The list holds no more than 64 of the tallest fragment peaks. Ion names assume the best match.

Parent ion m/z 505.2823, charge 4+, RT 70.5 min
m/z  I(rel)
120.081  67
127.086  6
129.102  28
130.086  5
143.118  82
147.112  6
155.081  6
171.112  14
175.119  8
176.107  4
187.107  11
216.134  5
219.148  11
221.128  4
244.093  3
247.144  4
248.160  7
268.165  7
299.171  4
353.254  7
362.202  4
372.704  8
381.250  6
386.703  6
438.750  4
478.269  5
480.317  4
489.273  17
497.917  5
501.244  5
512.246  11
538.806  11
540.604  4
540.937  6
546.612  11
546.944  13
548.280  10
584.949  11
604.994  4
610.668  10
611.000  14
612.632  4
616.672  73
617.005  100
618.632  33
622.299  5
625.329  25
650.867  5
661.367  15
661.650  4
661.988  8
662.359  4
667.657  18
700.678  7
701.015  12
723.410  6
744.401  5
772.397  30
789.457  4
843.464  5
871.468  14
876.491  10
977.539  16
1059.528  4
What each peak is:
  147.112 y1 +K
  248.160 y2 +T
  362.202 y3 +N
  548.280 y4 +W
  661.367 y5 +L
  789.457 y6 +K
  876.491 y7 +S
  438.750 y7++
  977.539 y8 +T
  489.273 y8++
  538.806 y9++ +V
  616.672 y15+++
  171.112 b2 +AV
  268.165 b3 +P
  129.102 y1-H2O
  130.086 y1-NH3
  143.118 a2
  216.134 internal-SK
  219.148 internal-FV-CO
  247.144 internal-FV
  512.246 internal-PREE
  625.329 internal-PREEL
  772.397 internal-PREELF
  120.081 Imm-F
  617.005 y15+++ isotope
Rank 1: AVPREELFVTSKLWNTK
How sure: 0.99
Modifications: none
Formula: C93H148N24O26
Theoretical neutral mass: 2017.0997 Da
Intensity explained: 66%
Bond coverage: 11 of 16
From protein: Aldo-keto reductase family 1 member A1 (AKR1A1, P14550)
Neutral mass: 2017.100 Da
Order not fixed by the main ion series: A1-V2, R4-F8

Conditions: Source species: Homo sapiens. Conditions of this sample: clinical group: acute myeloid leukemia; method: Q Exactive LC-MS/MS. Proteins were digested with trypsin. Precursor fragmentation: HCD.